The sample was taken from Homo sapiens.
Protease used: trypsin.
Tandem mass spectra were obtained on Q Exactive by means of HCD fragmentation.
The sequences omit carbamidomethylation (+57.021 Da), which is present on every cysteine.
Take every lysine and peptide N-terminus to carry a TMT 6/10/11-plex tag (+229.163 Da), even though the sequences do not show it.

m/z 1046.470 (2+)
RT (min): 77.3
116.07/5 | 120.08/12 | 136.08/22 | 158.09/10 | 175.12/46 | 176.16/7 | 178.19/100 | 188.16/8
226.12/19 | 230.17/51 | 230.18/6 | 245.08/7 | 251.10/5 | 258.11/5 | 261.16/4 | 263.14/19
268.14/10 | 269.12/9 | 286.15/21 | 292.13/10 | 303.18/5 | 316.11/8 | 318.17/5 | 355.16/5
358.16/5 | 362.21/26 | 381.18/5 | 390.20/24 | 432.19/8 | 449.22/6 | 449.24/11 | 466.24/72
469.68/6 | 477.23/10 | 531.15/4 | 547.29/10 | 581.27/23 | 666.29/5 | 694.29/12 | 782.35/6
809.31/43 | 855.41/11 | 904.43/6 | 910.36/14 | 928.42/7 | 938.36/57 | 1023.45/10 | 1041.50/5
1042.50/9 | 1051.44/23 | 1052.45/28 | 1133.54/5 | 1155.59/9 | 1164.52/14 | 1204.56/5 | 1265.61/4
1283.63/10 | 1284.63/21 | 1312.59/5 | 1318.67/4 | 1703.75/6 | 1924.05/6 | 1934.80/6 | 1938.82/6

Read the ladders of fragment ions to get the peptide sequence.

The precursor is at m/z 1046.470, its charge is 2+, and its neutral mass is 2090.925 Da.

y-ion ladder, read starting at the C-terminus, from H2O plus a proton (19.018):
y1 175.12: +156.10 = R
y2 303.18: +128.06 = Q
y3 466.24: +163.06 = Y
y4 581.27: +115.03 = D
y 928.42: +347.15 = a gap (residues unknown)
y 1041.50: +113.08 = L/I
y 1283.63: +242.13 = a gap that may be E + L/I (this step gives no order)
Going from the last y ion to the whole peptide (MH+): 808.30 = a gap (residues unknown)

b series | from N-terminus | start H+ (1.007):
b1 390.20: +389.19 = C(+57.02) with the terminal +229.16
b2 477.23: +87.03 = S
b4 694.29: +217.06 = a gap that may be C(+57.02) + G (this step gives no order)
b5 809.31: +115.02 = D
b6 938.36: +129.05 = E
b7 1051.44: +113.08 = L/I
b8 1164.52: +113.08 = L/I

From these steps alone: CS[217.06 Da]DELL[347.15 Da]DYQR. I and L are not distinguished.

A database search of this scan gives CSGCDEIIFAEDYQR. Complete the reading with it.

The gap of 217.06 is GC(cam), calculated 217.052.
The gap of 347.15 is FAE, calculated 347.148.
Calculated mass 2090.924 Da; observed 2090.925 Da.

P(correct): 99%
Assigned peaks:
m/z 466.24: y3
m/z 938.36: b6
m/z 230.17: cleaved tag
m/z 175.12: y1
m/z 809.31: b5
m/z 1052.45: b7 iso1
m/z 362.21: a1
m/z 390.20: b1
m/z 1051.44: b7
m/z 581.27: y4
m/z 136.08: immonium Y
m/z 286.15: y2-NH3
m/z 1164.52: b8
m/z 910.36: a6
m/z 120.08: immonium F
m/z 694.29: b4
m/z 449.24: a2
m/z 1023.45: a7
m/z 1283.63: y10
m/z 292.13: int(YQ)
m/z 477.23: b2
m/z 158.09: y1-NH3
m/z 316.11: int(AED)
m/z 928.42: y7
m/z 245.08: int(DE)
m/z 449.22: y3-NH3
m/z 358.16: int(DEI)
m/z 303.18: y2
m/z 1041.50: y8
m/z 666.29: a4
m/z 261.16: int(IF)
m/z 1265.61: y10-H2O